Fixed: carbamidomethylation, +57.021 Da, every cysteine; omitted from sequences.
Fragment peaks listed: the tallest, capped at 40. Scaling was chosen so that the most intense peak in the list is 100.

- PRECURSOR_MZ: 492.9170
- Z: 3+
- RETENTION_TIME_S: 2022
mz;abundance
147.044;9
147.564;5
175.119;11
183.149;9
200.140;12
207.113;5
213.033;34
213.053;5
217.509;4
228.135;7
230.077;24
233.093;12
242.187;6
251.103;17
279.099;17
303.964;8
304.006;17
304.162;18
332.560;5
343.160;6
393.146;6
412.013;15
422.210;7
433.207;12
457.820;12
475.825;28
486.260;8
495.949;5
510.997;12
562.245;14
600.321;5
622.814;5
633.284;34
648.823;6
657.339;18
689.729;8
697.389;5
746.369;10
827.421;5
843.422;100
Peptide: YDNLKPIAEEER [99%]
PTMs: none | Monoisotopic mass: 1475.7256 Da | Precursor mass error: +2.4 ppm | Intensity explained: 62% | Cleavages seen: 11 of 11 | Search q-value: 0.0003 | Protein: ATP synthase F(0) complex subunit e, mitochondrial (atp5meb, Q08C42) | Protein's organism: Danio rerio | Observed mass: 1475.729 Da | Residues whose order the peaks leave open: none
Interpreted peaks:
175.119: y1 +R
304.162: y2 +E
433.207: y3 +E
562.245: y4 +E
633.284: y5 +A
746.369: y6 +I
843.422: y7 +P
422.210: y7 2+
486.260: y8 2+ +K
657.339: y11 2+ +DNL
279.099: b2 +YD
393.146: b3 +N
648.823: y11-NH3 2+
827.421: b7-NH3
251.103: a2
200.140: internal-NL-CO
228.135: internal-NL
230.077: internal-DN
242.187: internal-LK
343.160: internal-DNL

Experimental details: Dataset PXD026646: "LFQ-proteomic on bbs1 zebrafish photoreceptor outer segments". Material from Danio rerio was analysed. Conditions of this sample: material: photoreceptor outer segments (retina); genotype: wild type sibling; time: adult, 5 months; extract: sucrose gradient enriched outer segments. The sample was digested using trypsin. Instrument = Q Exactive HF; fragmentation = HCD.